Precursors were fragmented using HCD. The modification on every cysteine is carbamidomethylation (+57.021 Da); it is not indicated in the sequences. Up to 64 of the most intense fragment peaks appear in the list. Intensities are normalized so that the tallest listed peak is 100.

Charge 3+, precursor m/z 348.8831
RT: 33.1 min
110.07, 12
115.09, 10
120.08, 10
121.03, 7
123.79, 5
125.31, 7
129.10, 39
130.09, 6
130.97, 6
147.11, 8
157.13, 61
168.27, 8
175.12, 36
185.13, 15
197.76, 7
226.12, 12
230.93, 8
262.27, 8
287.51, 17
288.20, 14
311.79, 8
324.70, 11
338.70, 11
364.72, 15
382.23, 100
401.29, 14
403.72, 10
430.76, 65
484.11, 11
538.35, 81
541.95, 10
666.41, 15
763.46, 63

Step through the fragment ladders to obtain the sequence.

For precursor m/z 348.8831 and charge 3+: neutral mass 1043.627 Da.

y ions, from the C-terminus, starting at water plus a proton (19.018):
y1 175.12: +156.10 = R
y2 288.20: +113.08 = L/I
y3 401.29: +113.09 = L/I
y4 538.35: +137.06 = H
y5 666.41: +128.06 = Q
y6 763.46: +97.05 = P
Step from the final y ion to the whole peptide (MH+): 281.17 = an unassigned stretch

These singly charged ions give only part of the sequence: <gap 281.17>PQHLLR. L = Leu or Ile.

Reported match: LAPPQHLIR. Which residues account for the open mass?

- LAP: calculated 281.174, observed 281.17
Peptide mass: 1043.624 Da (calculated).

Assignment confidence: very strong
Explained peaks: 382.23 y6(2+) | 538.35 y4 | 430.76 y7(2+) | 763.46 y6 | 157.13 a2 | 175.12 y1 | 287.51 y7(3+) | 666.41 y5 | 185.13 b2 | 288.20 y2 | 401.29 y3 | 226.12 internal-PQ | 110.07 immonium H